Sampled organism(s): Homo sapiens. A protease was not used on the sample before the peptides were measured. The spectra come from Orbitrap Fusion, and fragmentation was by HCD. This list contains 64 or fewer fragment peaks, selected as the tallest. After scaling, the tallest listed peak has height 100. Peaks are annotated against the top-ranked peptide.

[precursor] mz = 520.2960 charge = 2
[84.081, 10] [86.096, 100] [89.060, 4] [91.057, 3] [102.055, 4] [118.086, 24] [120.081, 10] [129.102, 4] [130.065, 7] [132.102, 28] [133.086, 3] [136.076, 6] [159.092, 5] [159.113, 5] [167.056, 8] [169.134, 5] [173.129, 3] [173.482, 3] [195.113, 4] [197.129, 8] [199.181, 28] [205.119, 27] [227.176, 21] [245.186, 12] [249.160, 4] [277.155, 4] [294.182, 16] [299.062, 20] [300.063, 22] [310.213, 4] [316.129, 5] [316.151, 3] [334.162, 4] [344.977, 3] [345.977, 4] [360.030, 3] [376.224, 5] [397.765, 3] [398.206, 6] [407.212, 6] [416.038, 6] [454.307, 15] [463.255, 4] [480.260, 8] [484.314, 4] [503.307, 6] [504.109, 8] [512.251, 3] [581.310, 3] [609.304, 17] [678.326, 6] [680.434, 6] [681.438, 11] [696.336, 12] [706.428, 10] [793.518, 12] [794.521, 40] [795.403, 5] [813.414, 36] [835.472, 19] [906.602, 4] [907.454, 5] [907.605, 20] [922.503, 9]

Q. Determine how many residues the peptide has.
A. 9 residues.

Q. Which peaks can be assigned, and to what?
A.
| m/z | ion |
|---|---|
| 86.096 | imm. L/I |
| 813.414 | y7 |
| 199.181 | a2 |
| 205.119 | y2 |
| 118.086 | y1 |
| 227.176 | b2 |
| 835.472 | b7 |
| 609.304 | PPVWE internal |
| 294.182 | PPV internal |
| 696.336 | PPVWES internal |
| 706.428 | b6 |
| 922.503 | b8 |
| 197.129 | PV internal |
| 480.260 | PPVW internal |
| 169.134 | PV-CO internal |
| 159.092 | imm. W |
| 316.129 | WE internal |
| 795.403 | y7-H2O |
| 334.162 | y3 |
| 195.113 | PP internal |
| 102.055 | imm. E |
| 316.151 | y3-H2O |
| 512.251 | PVWE internal |

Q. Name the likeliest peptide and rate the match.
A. LLPPVWESV
Match confidence: confident
Lower-ranked matches: none close
Probable second peptide in the scan: KLLEPVLLL/2 at m/z 519.35, with y1 132.102, y2 245.186, b4 484.314, b6 680.434, b7 793.518, b8 906.602